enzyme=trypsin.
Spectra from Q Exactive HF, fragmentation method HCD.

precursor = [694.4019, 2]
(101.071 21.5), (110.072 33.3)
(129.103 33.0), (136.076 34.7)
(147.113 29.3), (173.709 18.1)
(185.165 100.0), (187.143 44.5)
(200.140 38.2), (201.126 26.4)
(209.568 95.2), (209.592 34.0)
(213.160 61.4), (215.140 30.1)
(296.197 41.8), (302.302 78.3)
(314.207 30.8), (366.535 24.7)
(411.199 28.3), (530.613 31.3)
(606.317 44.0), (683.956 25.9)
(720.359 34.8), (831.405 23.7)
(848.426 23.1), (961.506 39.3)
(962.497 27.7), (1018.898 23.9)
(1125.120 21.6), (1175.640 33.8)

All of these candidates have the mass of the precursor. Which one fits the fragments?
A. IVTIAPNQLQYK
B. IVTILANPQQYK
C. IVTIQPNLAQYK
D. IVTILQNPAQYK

IVTILQNPAQYK, listed as D. A count of matched b and y ions gives 5 for A, 6 for B, 5 for C and 8 for D.

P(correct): 99%
Ions assigned:
| m/z | ion |
|---|---|
| 101.07 | imm(Q) |
| 129.10 | y(1)-H2O |
| 136.08 | imm(Y) |
| 147.11 | y(1) |
| 185.17 | a(2) |
| 187.14 | int TI-CO |
| 213.16 | b(2) |
| 215.14 | int TI |
| 296.20 | b(3)-H2O |
| 314.21 | b(3) |
| 411.20 | int QNPA |
| 606.32 | y(5) |
| 720.36 | y(6) |
| 831.41 | y(7)-NH3 |
| 848.43 | y(7) |
| 961.51 | y(8) |
| 1175.64 | y(10) |